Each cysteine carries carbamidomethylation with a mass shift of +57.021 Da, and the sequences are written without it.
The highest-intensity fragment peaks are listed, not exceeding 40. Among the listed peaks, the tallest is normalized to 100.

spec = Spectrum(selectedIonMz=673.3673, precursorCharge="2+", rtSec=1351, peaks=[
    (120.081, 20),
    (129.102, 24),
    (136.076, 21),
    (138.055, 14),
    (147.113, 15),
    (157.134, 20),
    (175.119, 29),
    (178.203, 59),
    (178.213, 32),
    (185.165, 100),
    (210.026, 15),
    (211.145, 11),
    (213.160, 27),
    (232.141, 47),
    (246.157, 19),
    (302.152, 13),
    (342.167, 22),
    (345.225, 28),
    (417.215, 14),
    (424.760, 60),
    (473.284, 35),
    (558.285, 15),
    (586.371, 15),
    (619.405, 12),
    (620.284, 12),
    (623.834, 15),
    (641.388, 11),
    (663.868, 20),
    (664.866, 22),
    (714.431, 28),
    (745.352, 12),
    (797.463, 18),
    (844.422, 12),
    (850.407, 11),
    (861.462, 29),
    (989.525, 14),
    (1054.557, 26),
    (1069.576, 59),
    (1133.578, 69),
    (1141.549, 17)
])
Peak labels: 175.119 = y1, 232.141 = y2, 345.225 = y3, 473.284 = y4, 586.371 = y5, 714.431 = y6, 861.462 = y7, 989.525 = y8, 1133.578 = y10, 623.834 = y11²⁺, 213.160 = b2, 797.463 = y7-CH4SO, 1069.576 = y10-CH4SO, 558.285 = y10-H2O²⁺, 185.165 = a2
Proposed sequence: VIGSQM[Oxidation]QLQLGR
Confidence: high, 99%
Competing matches: n/a
Formula: C56H100N18O18S
Theoretical neutral mass: 1344.7184 Da
Precursor error: +1.2 ppm
Backbone bonds with an ion: 10 of 11
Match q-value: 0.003
Observed mass: 1344.720 Da
Specificity: one end was not made by the enzyme
Order taken from the database: G3-S4

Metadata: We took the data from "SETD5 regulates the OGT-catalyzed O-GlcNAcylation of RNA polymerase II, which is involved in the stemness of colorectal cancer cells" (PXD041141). The sample comes from Homo sapiens. Cleavage enzyme: trypsin. Mass spectrometer Orbitrap Fusion Lumos, fragmentation HCD.